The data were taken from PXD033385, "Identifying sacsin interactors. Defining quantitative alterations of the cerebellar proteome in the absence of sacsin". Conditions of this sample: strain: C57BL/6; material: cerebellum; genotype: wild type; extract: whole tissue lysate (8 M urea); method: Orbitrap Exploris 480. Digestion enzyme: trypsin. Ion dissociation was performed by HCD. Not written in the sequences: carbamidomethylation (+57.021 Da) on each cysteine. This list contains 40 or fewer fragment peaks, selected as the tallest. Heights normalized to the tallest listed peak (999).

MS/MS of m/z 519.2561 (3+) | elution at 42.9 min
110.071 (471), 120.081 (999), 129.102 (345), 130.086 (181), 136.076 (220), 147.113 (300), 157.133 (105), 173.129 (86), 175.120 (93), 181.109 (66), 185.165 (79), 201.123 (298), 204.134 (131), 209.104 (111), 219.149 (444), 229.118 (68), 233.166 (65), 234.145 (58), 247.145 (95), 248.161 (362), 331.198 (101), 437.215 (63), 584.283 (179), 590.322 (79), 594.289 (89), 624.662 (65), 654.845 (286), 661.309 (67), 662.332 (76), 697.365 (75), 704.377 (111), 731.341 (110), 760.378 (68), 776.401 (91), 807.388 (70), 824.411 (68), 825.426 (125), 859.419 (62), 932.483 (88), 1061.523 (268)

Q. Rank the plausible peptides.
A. HALDFIQHFNEGK
Posterior probability: 90%

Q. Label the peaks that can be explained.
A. y(1) = 147.113 | y(2) = 204.134 | y(5) = 594.289 | y(6) = 731.341 | b(2) = 209.104 | b(4) = 437.215 | b(5) = 584.283 | b(6) = 697.365 | b(7) = 825.426 | y(1)-H2O = 129.102 | y(1)-NH3 = 130.086 | a(2) = 181.109 | internal LD-CO = 201.123 | internal LD = 229.118 | Imm-H = 110.071 | Imm-F = 120.081

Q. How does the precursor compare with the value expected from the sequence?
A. The calculated m/z equals 519.2599; accordingly, the error equals -7.4 ppm.

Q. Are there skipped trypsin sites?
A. Missed cleavages: none.

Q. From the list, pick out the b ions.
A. b2, b4, b5, b6 and b7.

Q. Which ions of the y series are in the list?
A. y1, y2, y5 and y6.